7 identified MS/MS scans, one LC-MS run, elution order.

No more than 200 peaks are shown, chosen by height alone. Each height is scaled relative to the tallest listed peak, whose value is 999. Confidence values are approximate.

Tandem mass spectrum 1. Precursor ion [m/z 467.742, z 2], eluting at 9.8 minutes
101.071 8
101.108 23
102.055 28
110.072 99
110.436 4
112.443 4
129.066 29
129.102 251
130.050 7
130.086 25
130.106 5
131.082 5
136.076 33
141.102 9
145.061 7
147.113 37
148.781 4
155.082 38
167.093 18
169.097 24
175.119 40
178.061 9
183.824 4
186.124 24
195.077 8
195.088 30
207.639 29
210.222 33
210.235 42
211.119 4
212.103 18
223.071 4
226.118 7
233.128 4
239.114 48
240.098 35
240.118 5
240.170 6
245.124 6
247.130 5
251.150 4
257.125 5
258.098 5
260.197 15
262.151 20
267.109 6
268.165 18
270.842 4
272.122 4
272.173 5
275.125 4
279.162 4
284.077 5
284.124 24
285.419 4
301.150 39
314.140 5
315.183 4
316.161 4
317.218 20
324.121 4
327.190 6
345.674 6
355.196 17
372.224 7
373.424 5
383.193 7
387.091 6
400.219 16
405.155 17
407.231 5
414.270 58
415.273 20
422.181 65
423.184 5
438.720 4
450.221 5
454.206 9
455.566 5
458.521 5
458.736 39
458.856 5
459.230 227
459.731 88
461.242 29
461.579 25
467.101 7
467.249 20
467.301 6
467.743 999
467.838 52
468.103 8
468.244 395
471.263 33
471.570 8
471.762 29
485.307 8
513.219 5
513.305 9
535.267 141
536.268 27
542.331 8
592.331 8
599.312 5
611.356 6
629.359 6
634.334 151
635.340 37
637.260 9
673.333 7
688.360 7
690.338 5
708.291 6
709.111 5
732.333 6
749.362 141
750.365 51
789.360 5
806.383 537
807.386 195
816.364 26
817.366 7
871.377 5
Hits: {"KGDVLC[Carbamidomethyl]SR": "99%"}
Calculated mass: 933.4702 Da
Matched intensity: 69%
Protein match: THAP domain-containing protein 6 (THAP6, Q8TBB0)
Residues: 57-64
Order not shown by the fragments: none
Labelled peaks:
a1 101.108
b2-NH3 169.097
y1 175.119
b2 186.124
y2-NH3 245.124
y2 262.151
GDV internal 272.122
b3-NH3 284.124
b3 301.150
a4 372.224
b4-NH3 383.193
b4 400.219
y3-NH3 405.155
y3 422.181
y3 isotope 423.184
precursor-H2O++ 458.736
precursor-NH3++ 459.230
precursor-NH3++ isotope 459.731
precursor++ 467.743
precursor++ isotope 468.244
a5 485.307
b5 513.305
y4 535.267
y4 isotope 536.268
y5 634.334
y5 isotope 635.340
b6 673.333
y6-NH3 732.333
y6 749.362
y6 isotope 750.365
y7-NH3 789.360
y7 806.383
y7 isotope 807.386

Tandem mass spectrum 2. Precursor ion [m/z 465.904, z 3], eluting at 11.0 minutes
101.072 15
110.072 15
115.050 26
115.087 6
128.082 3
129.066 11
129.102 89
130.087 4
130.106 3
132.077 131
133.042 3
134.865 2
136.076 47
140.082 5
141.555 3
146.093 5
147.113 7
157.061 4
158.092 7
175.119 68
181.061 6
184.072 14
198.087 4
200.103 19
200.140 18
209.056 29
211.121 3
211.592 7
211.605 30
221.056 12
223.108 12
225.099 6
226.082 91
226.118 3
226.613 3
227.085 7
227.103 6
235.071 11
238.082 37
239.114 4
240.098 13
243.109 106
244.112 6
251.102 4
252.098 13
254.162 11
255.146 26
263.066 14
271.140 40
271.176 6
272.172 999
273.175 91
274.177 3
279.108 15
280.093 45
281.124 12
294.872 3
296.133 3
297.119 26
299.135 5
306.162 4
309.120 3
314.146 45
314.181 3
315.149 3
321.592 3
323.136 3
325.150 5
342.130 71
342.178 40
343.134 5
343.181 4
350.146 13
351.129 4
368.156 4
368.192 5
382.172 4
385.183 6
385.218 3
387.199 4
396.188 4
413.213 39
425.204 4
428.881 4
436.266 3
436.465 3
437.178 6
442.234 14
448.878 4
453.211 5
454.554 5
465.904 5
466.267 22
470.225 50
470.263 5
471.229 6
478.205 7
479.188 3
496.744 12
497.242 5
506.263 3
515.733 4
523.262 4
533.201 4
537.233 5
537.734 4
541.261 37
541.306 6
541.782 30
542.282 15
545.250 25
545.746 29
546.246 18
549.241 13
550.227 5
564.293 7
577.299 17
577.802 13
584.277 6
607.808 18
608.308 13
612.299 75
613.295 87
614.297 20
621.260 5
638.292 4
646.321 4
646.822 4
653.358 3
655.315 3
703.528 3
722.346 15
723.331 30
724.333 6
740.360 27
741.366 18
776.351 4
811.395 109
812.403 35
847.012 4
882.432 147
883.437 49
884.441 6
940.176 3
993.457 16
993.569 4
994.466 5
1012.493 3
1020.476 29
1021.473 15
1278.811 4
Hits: {"NQAAQAAKPEDPR": "99%"}
Calculated mass: 1394.6902 Da
Matched intensity: 55%
Protein match: G2 and S phase-expressed protein 1 (GTSE1, Q9NYZ3)
Residues: 118-130
Order not shown by the fragments: N1-Q2, P9-E10
Labelled peaks:
immonium Q 101.072
y1-NH3 158.092
y1 175.119
QA internal 200.103
AK internal 200.140
b2-H2O 225.099
b2-NH3 226.082
b2-NH3 isotope 227.085
PE internal 227.103
b2 243.109
b2 isotope 244.112
y2-H2O 254.162
y2-NH3 255.146
QAA internal 271.140
AAK internal 271.176
y2 272.172
y2 isotope 273.175
y2 2nd isotope 274.177
b3-H2O 296.133
b3-NH3 297.119
b3 314.146
b3 isotope 315.149
PED internal 342.130
AAQA internal 342.178
PED internal isotope 343.134
AAQA internal isotope 343.181
b4-NH3 368.156
b4 385.183
y3 387.199
y8++ 442.234
precursor+++ 465.904
KPED internal 470.225
KPED internal isotope 471.229
b10-NH3++ 496.744
b10-NH3++ isotope 497.242
y9++ 506.263
y10++ 541.782
y10++ isotope 542.282
y11++ 577.299
y11++ isotope 577.802
b6 584.277
y5 613.295
y5 isotope 614.297
b7-NH3 638.292
b7 655.315

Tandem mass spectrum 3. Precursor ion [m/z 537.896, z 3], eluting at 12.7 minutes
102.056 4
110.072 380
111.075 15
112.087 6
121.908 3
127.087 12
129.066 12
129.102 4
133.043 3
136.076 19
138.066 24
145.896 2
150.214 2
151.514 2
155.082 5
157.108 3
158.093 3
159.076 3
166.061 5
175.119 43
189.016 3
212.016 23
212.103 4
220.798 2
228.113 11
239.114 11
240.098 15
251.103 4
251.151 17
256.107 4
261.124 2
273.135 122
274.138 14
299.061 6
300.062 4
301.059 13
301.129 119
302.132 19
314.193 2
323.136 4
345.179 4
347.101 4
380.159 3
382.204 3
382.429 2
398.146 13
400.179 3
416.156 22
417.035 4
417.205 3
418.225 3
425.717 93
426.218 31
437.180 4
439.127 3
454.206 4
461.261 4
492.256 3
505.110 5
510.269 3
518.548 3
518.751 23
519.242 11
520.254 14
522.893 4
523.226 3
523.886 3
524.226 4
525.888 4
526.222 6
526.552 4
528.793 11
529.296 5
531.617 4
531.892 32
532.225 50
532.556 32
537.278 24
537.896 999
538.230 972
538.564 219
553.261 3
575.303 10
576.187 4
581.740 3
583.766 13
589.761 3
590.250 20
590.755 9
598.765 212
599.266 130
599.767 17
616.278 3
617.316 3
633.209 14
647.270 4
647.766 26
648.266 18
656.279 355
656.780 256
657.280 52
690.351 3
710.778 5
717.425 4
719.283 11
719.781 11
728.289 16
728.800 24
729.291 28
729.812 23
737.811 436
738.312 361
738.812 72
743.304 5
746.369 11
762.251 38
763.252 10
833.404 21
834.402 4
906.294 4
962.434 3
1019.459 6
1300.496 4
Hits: {"HYDC[Carbamidomethyl]GESGNNFRR": "99%"}
Calculated mass: 1610.6644 Da
Matched intensity: 93%
Order not shown by the fragments: G8-R12
Labelled peaks:
immonium E 102.056
immonium H 110.072
immonium H isotope 111.075
immonium R-NH3 112.087
immonium C(cam) 133.043
immonium Y 136.076
y1-H2O 157.108
y1-NH3 158.093
y1 175.119
a2 273.135
a2 isotope 274.138
b2 301.129
b2 isotope 302.132
y2-NH3 314.193
y5-NH3++ 345.179
C[Carbamidomethyl]GE internal 347.101
y6++ 382.204
b3-H2O 398.146
b3 416.156
y7-NH3++ 417.205
y7++ 425.717
y7++ isotope 426.218
YDC[Carbamidomethyl] internal 439.127
y3-NH3 461.261
y9++ 518.751
precursor-H2O+++ 531.892
precursor-NH3+++ 532.225
precursor-NH3+++ isotope 532.556
precursor+++ 537.896
precursor+++ isotope 538.230
precursor+++ 2nd isotope 538.564
y4-NH3 575.303
b4 576.187
y10-H2O++ 589.761
y10-NH3++ 590.250
y10-NH3++ isotope 590.755
y10++ 598.765
y10++ isotope 599.266
y10++ 2nd isotope 599.767
b5 633.209
y11-H2O++ 647.270
y11-NH3++ 647.766
y11-NH3++ isotope 648.266
y11++ 656.279
y11++ isotope 656.780
y11++ 2nd isotope 657.280
b12++ 719.283
b12++ isotope 719.781
y12-H2O++ 728.800
y12-NH3++ 729.291
y12++ 737.811
y12++ isotope 738.312
y12++ 2nd isotope 738.812
y6-NH3 746.369
b6 762.251
b6 isotope 763.252
y7-NH3 833.404
y7-NH3 isotope 834.402
y9-NH3 1019.459

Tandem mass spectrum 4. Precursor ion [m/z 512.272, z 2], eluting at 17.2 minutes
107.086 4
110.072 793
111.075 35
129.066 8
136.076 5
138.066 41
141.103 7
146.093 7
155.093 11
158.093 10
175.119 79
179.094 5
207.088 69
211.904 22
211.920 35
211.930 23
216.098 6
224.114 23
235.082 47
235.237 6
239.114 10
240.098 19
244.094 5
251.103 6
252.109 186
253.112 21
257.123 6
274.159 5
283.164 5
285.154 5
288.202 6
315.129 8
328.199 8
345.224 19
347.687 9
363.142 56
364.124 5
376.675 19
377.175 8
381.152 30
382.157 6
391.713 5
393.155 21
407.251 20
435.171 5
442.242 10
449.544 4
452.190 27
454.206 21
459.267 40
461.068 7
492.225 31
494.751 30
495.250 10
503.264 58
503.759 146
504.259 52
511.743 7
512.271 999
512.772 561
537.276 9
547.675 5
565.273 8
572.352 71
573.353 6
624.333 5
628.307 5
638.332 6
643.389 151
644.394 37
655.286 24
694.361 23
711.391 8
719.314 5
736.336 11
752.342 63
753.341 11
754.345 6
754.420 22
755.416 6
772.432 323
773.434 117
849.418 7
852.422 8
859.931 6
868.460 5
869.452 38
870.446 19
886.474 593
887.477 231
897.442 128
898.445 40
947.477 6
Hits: {"HNEALNGLR": "99%"}
Calculated mass: 1022.5257 Da
Matched intensity: 85%
Protein match: Nuclear receptor subfamily 1 group D member 1 (NR1D1, P20393)
Residues: 351-359
Order not shown by the fragments: none
Labelled peaks:
immonium H 110.072
immonium H isotope 111.075
y1-NH3 158.093
y1 175.119
NE-CO internal 216.098
a2 224.114
b2-NH3 235.082
NE internal 244.094
b2 252.109
b2 isotope 253.112
LNG internal 285.154
y2 288.202
NEA internal 315.129
y3-NH3 328.199
y3 345.224
b3-H2O 363.142
b3-NH3 364.124
b3 381.152
b3 isotope 382.157
y4-NH3 442.242
b4 452.190
y4 459.267
precursor-H2O++ 503.264
precursor-NH3++ 503.759
precursor-NH3++ isotope 504.259
precursor++ 512.271
precursor++ isotope 512.772
a5 537.276
b5 565.273
y5 572.352
y5 isotope 573.353
y6 643.389
y6 isotope 644.394
b7-NH3 719.314
b7 736.336
y7-H2O 754.420
y7 772.432
y7 isotope 773.434
b8 849.418
y8-H2O 868.460
y8-NH3 869.452
y8 886.474
y8 isotope 887.477

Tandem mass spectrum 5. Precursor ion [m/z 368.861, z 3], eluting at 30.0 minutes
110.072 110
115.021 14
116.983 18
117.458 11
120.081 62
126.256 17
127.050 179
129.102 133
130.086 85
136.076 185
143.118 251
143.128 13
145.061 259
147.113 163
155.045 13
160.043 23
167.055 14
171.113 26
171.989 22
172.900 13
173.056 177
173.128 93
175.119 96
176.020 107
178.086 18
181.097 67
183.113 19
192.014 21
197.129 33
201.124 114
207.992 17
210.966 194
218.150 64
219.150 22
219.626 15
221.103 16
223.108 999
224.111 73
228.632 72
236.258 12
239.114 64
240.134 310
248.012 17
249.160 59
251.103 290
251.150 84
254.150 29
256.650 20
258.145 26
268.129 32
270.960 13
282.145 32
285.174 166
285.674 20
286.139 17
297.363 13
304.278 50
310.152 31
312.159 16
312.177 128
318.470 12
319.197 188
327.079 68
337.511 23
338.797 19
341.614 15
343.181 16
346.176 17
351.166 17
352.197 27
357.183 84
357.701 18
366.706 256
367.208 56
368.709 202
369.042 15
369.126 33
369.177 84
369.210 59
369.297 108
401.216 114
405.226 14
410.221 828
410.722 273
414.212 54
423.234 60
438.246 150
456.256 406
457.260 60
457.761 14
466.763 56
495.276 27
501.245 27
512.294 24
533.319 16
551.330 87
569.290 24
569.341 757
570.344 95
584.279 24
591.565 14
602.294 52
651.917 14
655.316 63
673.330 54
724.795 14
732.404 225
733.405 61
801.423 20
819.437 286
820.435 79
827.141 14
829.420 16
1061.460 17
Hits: {"N[Deamidated]GLSYLHTAK": "99%"}
Calculated mass: 1103.5611 Da
Matched intensity: 72%
Protein match: Fibrillin-2 (FBN2, P35556)
Residues: 2851-2860
Order not shown by the fragments: none
Labelled peaks:
immonium H 110.072
y1-H2O 129.102
y1-NH3 130.086
immonium Y 136.076
GL-CO internal 143.118
a2 145.061
y1 147.113
b2-H2O 155.045
GL internal 171.113
b2 173.056
y2-NH3 201.124
y2 218.150
y4-H2O++ 219.626
HT-H2O internal 221.103
SY-CO internal 223.108
SY-CO internal isotope 224.111
y4++ 228.632
HT internal 239.114
SY internal 251.103
LH internal 251.150
a3 258.145
b3-H2O 268.129
y5++ 285.174
y5++ isotope 285.674
b3 286.139
HTA internal 310.152
y3 319.197
LHT internal 352.197
y6-H2O++ 357.701
y6++ 366.706
y6++ isotope 367.208
y7-H2O++ 401.216
y7++ 410.221
y7++ isotope 410.722
YLH internal 414.212
LHTA internal 423.234
y4-H2O 438.246
y4 456.256
y4 isotope 457.260
y8++ 466.763
y9++ 495.276
SYLH internal 501.245
y5-H2O 551.330
y5 569.341
y5 isotope 570.344
y6 732.404
y6 isotope 733.405
y7-H2O 801.423
y7 819.437
y7 isotope 820.435

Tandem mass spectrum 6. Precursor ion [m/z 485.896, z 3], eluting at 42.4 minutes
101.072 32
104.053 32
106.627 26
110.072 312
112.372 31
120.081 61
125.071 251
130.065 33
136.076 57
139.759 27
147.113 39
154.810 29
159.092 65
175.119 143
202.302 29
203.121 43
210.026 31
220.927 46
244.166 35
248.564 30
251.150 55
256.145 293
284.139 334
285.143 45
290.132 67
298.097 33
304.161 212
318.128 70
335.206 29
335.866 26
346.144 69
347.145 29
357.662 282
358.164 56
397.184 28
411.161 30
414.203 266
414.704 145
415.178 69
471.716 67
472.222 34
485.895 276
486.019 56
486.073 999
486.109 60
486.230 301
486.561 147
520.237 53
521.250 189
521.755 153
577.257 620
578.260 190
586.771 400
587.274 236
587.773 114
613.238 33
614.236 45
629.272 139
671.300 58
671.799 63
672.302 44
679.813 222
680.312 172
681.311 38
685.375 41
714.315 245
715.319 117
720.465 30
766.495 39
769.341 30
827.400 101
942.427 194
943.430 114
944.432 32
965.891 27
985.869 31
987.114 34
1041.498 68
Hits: {"PWMVDLHGSEER": "99%"}
Calculated mass: 1454.6612 Da
Matched intensity: 70%
Protein match: Zinc finger protein 2 (ZNF2, Q9BSG1)
Residues: 72-83
Order not shown by the fragments: S9-E10
Labelled peaks:
immonium M 104.053
immonium H 110.072
immonium W 159.092
y1 175.119
LH internal 251.150
a2 256.145
b2 284.139
b2 isotope 285.143
WM-CO internal 290.132
y2 304.161
WM internal 318.128
MVD internal 346.144
MVD internal isotope 347.145
y6++ 357.662
y6++ isotope 358.164
HGSE internal 411.161
y7++ 414.203
y7++ isotope 414.704
b3 415.178
y8++ 471.716
y8++ isotope 472.222
precursor+++ 485.895
y4 520.237
y9++ 521.250
y9++ isotope 521.755
y5 577.257
y5 isotope 578.260
y10++ 586.771
y10++ isotope 587.274
y10++ 2nd isotope 587.773
b5 629.272
y11-NH3++ 671.300
y11-NH3++ isotope 671.799
y11-NH3++ 2nd isotope 672.302
y11++ 679.813
y11++ isotope 680.312
y6 714.315
y6 isotope 715.319
y7 827.400
y8 942.427
y8 isotope 943.430
y8 2nd isotope 944.432
y9 1041.498

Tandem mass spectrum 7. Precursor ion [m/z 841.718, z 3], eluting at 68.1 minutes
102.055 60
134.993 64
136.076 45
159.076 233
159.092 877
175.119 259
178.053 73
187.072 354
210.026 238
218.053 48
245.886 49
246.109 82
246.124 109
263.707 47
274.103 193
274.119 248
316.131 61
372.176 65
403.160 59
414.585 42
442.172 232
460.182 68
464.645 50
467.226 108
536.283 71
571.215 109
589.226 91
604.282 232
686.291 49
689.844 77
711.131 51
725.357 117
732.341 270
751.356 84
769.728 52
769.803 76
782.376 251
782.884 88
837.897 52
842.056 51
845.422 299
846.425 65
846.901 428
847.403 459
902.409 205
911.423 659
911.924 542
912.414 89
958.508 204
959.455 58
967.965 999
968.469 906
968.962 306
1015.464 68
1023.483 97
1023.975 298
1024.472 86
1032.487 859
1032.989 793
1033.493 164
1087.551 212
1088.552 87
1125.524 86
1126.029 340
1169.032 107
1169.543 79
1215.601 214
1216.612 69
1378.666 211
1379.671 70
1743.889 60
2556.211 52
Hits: {"DASWELEENAYQELLQHYER": "99%"}
Calculated mass: 2522.1350 Da
Matched intensity: 89%
Protein match: G2/M phase-specific E3 ubiquitin-protein ligase (G2E3, Q7L622)
Residues: 213-232
Order not shown by the fragments: D1-A2, Y18-E19
Labelled peaks:
immonium E 102.055
immonium Y 136.076
a2 159.076
immonium W 159.092
y1 175.119
b2 187.072
a3 246.109
SW-CO internal 246.124
b3 274.103
SW internal 274.119
WE internal 316.131
ELE internal 372.176
SWE internal 403.160
b4-H2O 442.172
b4 460.182
y3 467.226
b5-H2O 571.215
b5 589.226
y4 604.282
y10++ 689.844
y11++ 725.357
y5 732.341
y12++ 782.376
y12++ isotope 782.884
y13-H2O++ 837.897
y6 845.422
y6 isotope 846.425
y13++ 846.901
y13++ isotope 847.403
y14-H2O++ 902.409
y14++ 911.423
y14++ isotope 911.924
y7 958.508
y15-NH3++ 959.455
y15++ 967.965
y15++ isotope 968.469
y15++ 2nd isotope 968.962
y16-H2O++ 1023.483
y16-NH3++ 1023.975
y16-NH3++ isotope 1024.472
y16++ 1032.487
y16++ isotope 1032.989
y16++ 2nd isotope 1033.493
y8 1087.551
y8 isotope 1088.552
y17++ 1125.524
y18++ 1169.032
y18++ isotope 1169.543
y9 1215.601
y9 isotope 1216.612
y10 1378.666
y10 isotope 1379.671

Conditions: Sampled organism(s): Homo sapiens. Sample details: strain: U2OS; material: cells; method: Q Exactive HF; fraction: F2. Protein digestion was performed with trypsin. Peptides were fragmented with HCD.